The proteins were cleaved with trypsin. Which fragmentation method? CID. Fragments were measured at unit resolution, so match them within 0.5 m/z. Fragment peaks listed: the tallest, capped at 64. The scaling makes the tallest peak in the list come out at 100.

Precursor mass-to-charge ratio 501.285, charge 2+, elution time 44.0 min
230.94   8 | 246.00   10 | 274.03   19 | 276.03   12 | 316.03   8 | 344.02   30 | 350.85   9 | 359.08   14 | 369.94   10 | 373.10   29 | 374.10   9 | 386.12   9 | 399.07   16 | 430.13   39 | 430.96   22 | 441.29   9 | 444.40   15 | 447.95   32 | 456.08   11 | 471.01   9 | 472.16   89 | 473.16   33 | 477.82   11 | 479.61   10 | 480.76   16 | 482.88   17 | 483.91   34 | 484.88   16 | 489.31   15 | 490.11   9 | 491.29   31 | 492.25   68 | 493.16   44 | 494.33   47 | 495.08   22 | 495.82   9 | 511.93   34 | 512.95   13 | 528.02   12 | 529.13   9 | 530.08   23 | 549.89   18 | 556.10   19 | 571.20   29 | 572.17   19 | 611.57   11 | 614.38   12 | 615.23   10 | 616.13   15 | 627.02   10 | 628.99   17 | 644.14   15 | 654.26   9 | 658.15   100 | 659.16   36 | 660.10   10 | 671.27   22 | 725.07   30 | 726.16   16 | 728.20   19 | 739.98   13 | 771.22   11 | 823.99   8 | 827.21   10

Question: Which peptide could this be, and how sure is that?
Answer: DDISVVVVR [0.99]

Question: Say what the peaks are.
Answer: y6 = 658.15, y4 = 472.16, p-H2O++ = 492.25, y6 isotope = 659.16, y4 isotope = 473.16, b3 = 344.02, y5 = 571.20, y3 = 373.10, b5 = 530.08, y2 = 274.03, b7 = 728.20, b8 = 827.21, y7++ = 386.12, y3 isotope = 374.10, a3 = 316.03, b2 = 230.94